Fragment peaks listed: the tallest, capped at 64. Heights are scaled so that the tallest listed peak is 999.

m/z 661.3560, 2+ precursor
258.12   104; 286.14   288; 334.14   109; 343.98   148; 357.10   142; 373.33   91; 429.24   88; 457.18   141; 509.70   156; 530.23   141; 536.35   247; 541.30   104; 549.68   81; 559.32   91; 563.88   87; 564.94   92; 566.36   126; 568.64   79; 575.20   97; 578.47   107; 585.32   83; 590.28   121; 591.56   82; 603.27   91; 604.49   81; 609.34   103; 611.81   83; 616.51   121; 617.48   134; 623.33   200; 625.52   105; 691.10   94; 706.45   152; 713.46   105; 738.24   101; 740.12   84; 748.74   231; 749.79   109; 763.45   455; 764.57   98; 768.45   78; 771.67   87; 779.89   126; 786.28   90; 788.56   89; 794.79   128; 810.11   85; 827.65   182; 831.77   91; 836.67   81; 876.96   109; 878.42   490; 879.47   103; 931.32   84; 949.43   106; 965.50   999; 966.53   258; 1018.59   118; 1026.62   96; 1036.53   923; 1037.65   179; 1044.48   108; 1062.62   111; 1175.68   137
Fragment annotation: 258.12 = a3+, 286.14 = b3+, 357.10 = b4+, 373.33 = y3+, 536.35 = y4+, 541.30 = b6-H2O+, 559.32 = b6+, 706.45 = y6+, 763.45 = y7+, 764.57 = y7+ 13C, 768.45 = b9-H2O+, 786.28 = b9+, 878.42 = y8+, 879.47 = y8+ 13C, 931.32 = b10-H2O+, 949.43 = b10+, 965.50 = y9+, 966.53 = y9+ 13C, 1018.59 = y10-H2O+, 1036.53 = y10+, 1037.65 = y10+ 13C, 1044.48 = b11-H2O+, 1062.62 = b11+, 1175.68 = b12+
First choice: DGLASDGGLYILK, probability 0.99
Elemental formula: C59H96N14O20
Calculated mass: 1320.6925 Da
Mass error: +3.7 ppm
Explained intensity: 56%
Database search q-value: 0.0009

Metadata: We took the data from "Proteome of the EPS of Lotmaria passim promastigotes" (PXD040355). The study characterises the protein composition of extracellular polymeric substances (EPS) with extracellular vesicles secreted by promastigotes of the honeybee trypanosomatid parasite Lotmaria passim. EPS from late-log cultures was collected by ultracentrifugation and profiled by LC-MS/MS, and the protein list was compared with published vesicle proteomes of other trypanosomatids. Experimental condition: organism: Lotmaria passim; material: extracellular polymeric substances with extracellular vesicles from promastigotes; time: late-log phase; extract: 100,000 x g ultracentrifugation pellet, in-gel trypsin digest. The protease used was trypsin. Spectra were recorded on LTQ Orbitrap Velos using CID fragmentation. Expect fragment mass errors of up to 0.5 m/z.